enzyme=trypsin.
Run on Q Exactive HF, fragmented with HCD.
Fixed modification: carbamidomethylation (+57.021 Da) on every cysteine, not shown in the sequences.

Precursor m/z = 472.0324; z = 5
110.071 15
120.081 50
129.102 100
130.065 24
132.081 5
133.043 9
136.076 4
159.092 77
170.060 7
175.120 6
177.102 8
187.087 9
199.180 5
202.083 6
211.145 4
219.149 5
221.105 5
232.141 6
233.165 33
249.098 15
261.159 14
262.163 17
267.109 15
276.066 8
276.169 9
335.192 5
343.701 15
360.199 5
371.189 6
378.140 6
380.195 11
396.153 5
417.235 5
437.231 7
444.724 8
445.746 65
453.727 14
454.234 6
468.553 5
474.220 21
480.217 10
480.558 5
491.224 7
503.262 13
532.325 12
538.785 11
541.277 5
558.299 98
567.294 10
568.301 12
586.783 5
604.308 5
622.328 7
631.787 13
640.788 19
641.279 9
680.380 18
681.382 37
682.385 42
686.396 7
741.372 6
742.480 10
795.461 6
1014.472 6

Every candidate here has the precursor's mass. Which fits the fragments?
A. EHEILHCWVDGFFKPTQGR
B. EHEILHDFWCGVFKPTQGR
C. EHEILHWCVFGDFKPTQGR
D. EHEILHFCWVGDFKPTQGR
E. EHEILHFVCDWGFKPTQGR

Option: E; peptide: EHEILHFVCDWGFKPTQGR. Count the b and y ions that match: 11 for A, 11 for B, 12 for C, 13 for D and 16 for E.

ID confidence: 99%
Fragment matches: {"110.071": "immonium H", "120.081": "immonium F", "133.043": "immonium C(cam)", "159.092": "immonium W", "175.120": "y_1", "232.141": "y_2", "249.098": "b_2-H2O", "267.109": "b_2", "276.066": "int CD", "276.169": "int FK", "335.192": "y_6-NH3²⁺", "343.701": "y_6²⁺", "360.199": "y_3", "371.189": "b_6-H2O²⁺", "378.140": "b_3-H2O", "380.195": "b_6²⁺", "396.153": "b_3", "417.235": "y_7²⁺", "437.231": "y_8-NH3²⁺", "444.724": "b_7-H2O²⁺", "445.746": "y_8²⁺", "453.727": "b_7²⁺", "491.224": "b_4-H2O", "503.262": "b_8²⁺", "538.785": "y_9²⁺", "541.277": "y_5-NH3", "558.299": "y_5", "604.308": "b_5-H2O", "622.328": "b_5", "631.787": "b_10-H2O²⁺", "640.788": "b_10²⁺", "686.396": "y_6", "741.372": "b_6-H2O"}